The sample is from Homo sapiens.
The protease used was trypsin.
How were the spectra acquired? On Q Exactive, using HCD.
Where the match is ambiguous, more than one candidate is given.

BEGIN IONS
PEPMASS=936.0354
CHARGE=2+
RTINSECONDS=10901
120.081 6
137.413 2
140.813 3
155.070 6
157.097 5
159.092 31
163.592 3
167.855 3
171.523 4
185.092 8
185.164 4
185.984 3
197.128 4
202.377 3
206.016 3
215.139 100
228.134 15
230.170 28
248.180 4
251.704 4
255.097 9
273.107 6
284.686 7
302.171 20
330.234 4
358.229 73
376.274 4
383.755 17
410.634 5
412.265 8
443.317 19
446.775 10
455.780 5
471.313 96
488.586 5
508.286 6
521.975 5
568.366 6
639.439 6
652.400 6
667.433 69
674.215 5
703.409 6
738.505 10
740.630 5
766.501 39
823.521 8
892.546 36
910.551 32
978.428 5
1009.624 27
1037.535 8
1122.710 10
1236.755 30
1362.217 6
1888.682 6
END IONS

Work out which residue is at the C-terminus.
That is valine (V).

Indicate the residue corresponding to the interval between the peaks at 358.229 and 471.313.
The interval measures 113.084 and matches leucine or isoleucine (L/I), residue mass 113.084.

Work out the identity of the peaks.
y2 +PV (215.14), y3 +S (302.17), b1 +(+229.16)-Q (358.23), b2 +I (471.31), b3 +P (568.37), b4 +V (667.43), b5 +V (766.50), b6 +G (823.52), b7 +S (910.55), b8 +V (1009.62), b9 +L (1122.71), b10 +N (1236.76), y2-H2O (197.13), b7-H2O (892.55), a1 (330.23), a2 (443.32), a4 (639.44), a5 (738.51), VG internal (157.10), SP internal (185.09), LN internal (228.13), imm F (120.08), imm W (159.09), whole tag (230.17)

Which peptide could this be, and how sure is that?
(+229.16)-QIPVVGSVLNWFSPV
Certainty: 0.99
Close rivals: n/a

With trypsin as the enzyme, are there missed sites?
Missed sites: 0.